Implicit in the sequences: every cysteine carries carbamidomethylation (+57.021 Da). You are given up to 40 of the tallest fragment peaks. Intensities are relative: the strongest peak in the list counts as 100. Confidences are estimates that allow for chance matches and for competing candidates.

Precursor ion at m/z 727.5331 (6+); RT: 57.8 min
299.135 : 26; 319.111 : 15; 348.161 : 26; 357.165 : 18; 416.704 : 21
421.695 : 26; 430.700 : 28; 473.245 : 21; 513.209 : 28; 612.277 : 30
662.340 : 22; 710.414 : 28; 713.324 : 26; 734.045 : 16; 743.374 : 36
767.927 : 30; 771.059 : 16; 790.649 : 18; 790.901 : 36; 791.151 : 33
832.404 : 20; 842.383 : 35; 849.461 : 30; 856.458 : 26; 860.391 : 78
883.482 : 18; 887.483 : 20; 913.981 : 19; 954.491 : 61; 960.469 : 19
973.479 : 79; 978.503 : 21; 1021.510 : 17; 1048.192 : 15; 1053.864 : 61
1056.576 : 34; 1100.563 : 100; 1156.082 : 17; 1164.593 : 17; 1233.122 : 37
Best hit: VEPDYHVTFLPSNPWIHQPFEEYDTLRPHNLAAWLK (90%)
Elemental formula: C206H291N51O55
Intensity explained: 48%
Bonds covered: 11 of 35
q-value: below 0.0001
Observed mass: 4359.155 Da
Peak assignments: int(PSN) at 299.135 | int(PDYH) at 513.209 | int(PDYHV) at 612.277 | int(PWIHQ) at 662.340 | y12++ at 710.414 | int(PDYHVT) at 713.324 | y18+++ at 734.045 | y13++ at 767.927 | y14++ at 849.461 | y15++ at 913.981 | y23+++ at 954.491 | y16++ at 978.503 | y25+++ at 1021.510 | y26+++ at 1053.864 | y18++ at 1100.563 | y19-NH3++ at 1156.082 | y19++ at 1164.593 | y20++ at 1233.122

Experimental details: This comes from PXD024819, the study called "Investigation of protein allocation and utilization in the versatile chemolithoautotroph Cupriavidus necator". The sample comes from Cupriavidus necator H16. The digesting enzyme was trypsin. The measurements used Q Exactive HF as the mass spectrometer and HCD for fragmentation.